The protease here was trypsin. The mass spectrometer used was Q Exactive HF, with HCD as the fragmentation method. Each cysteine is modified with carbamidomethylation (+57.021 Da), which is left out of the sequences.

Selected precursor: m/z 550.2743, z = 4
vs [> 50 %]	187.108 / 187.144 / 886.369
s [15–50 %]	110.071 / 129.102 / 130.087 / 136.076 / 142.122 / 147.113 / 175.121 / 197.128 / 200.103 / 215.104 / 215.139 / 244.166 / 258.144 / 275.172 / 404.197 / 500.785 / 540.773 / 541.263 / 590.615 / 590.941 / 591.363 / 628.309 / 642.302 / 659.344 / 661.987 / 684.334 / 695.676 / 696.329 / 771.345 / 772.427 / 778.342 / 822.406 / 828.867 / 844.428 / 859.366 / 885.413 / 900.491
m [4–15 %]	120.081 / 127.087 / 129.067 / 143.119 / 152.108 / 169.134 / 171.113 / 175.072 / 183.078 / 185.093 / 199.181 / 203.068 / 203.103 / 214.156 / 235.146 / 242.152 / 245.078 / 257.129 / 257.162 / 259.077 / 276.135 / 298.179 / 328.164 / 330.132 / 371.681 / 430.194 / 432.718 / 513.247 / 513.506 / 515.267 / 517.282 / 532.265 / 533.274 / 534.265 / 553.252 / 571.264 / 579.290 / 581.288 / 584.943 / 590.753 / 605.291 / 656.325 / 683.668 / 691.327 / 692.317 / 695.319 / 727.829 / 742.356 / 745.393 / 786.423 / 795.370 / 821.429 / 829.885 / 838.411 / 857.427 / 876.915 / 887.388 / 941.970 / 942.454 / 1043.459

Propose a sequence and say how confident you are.
#1 LTTILTTHHHWDHASGNEK | 0.99

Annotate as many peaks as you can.
187.144 a2; 590.615 y15+++; 885.413 y15++; 215.139 b2; 129.102 y1-H2O; 661.987 y17+++; 828.867 y14++; 147.113 y1; 110.071 imm. H; 197.128 b2-H2O; 628.309 y16+++; 778.342 y13++; 258.144 y2-H2O; 695.676 y18+++; 500.785 b9-H2O++; 130.087 y1-NH3; 215.104 y4-H2O++; 298.179 b3-H2O; 742.356 y7; 430.194 y4-NH3; 941.970 y16++; 727.829 y12++; 605.291 y6; 1043.459 y9; 371.681 y7++; 590.753 y10++

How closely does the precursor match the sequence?
Since the calculated m/z is 550.2739, the error works out to +0.7 ppm.

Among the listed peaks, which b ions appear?
b2.

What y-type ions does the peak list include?
y1, y6, y7, y9, y10, y12, y13, y14, y15, y16, y17 and y18.

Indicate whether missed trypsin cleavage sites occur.
Zero missed sites.